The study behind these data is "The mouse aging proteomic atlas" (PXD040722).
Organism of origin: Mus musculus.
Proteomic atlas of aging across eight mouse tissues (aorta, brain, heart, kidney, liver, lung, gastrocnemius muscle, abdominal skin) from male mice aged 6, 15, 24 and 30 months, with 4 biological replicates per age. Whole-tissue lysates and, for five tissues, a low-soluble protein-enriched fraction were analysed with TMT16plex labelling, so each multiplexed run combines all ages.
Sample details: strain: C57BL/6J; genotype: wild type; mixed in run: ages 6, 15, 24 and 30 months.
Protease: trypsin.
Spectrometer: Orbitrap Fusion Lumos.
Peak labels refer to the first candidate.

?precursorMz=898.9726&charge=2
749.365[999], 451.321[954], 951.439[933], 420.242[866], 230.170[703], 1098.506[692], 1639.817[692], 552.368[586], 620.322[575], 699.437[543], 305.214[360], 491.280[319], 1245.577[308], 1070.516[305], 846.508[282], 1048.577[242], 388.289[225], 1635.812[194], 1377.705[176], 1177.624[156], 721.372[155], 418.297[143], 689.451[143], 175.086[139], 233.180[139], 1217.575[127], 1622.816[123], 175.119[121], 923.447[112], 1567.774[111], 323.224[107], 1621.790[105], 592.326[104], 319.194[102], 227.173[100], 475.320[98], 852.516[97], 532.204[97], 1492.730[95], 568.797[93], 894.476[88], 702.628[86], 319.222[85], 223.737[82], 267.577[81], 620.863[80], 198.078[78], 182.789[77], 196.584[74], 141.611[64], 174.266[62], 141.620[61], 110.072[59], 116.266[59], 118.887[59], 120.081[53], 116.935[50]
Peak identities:
m/z 120.081: Imm-F
m/z 305.214: cleaved tag
m/z 420.242: b(1)
m/z 451.321: y(1)
m/z 491.280: b(2)
m/z 532.204: int. AEEW[Oxidation]
m/z 552.368: y(2)
m/z 592.326: a(3)
m/z 620.322: b(3)
m/z 699.437: y(3)
m/z 721.372: a(4)
m/z 749.365: b(4)
m/z 846.508: y(4)
m/z 923.447: a(5)
m/z 951.439: b(5)
m/z 1048.577: y(5)
m/z 1070.516: a(6)
m/z 1098.506: b(6)
m/z 1177.624: y(6)
m/z 1217.575: a(7)
m/z 1245.577: b(7)
m/z 1377.705: y(8)
Candidate: [TMTpro]-DAEEW[Oxidation]FFTK[TMTpro], 90%
PTMs: a TMTpro tag on the N-terminus, oxidation on W5 and a TMTpro tag on K9
Mass error: +1.6 ppm
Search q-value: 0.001
Stretches of unproven order: none